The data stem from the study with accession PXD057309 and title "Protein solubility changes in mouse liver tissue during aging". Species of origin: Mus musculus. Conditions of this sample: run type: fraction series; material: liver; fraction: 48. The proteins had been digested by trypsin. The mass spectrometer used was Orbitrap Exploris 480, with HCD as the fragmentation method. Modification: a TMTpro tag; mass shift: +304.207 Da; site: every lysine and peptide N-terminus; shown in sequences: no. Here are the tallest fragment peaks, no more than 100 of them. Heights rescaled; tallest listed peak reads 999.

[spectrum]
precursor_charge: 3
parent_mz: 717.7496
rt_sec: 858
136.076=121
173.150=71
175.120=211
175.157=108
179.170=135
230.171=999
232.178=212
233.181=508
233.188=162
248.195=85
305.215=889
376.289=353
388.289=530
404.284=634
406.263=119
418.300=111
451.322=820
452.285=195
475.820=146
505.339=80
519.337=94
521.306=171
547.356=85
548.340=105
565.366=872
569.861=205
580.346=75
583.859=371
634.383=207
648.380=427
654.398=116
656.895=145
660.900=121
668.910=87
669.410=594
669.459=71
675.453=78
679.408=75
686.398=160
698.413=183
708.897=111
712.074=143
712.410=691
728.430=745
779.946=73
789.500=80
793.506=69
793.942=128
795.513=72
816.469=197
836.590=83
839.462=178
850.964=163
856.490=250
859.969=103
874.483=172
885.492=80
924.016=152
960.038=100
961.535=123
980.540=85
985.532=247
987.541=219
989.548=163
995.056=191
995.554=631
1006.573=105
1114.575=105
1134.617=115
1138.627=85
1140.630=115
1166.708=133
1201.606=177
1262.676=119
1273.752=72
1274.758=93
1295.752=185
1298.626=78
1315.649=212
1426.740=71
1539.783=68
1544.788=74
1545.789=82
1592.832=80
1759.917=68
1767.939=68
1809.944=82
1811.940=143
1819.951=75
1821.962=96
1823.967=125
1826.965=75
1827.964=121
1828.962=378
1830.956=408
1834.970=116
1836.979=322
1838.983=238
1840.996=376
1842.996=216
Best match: VKNSEEQYNK
ID confidence: very high, 99%
Mods: only the fixed ones
Formula: C76[13C]21H158N18[15N]6O29
Theoretical neutral mass: 2150.2153 Da
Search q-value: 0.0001
Peak assignments: 136.076 (immonium Y), 305.215 (whole tag), 376.289 (a_1), 404.284 (b_1), 451.322 (y_1), 475.820 (b_3^2), 519.337 (b_4^2), 547.356 (y_2-H2O), 548.340 (y_2-NH3), 565.366 (y_2), 583.859 (b_5^2), 648.380 (b_6^2), 712.074 (precursor-NH3^3), 712.410 (b_7^2), 728.430 (y_3), 793.942 (b_8^2), 836.590 (b_2), 839.462 (y_4-NH3), 850.964 (b_9^2), 856.490 (y_4), 874.483 (y_9^2), 985.532 (y_5), 1114.575 (y_6), 1166.708 (b_5), 1201.606 (y_7), 1295.752 (b_6), 1298.626 (y_8-NH3), 1315.649 (y_8)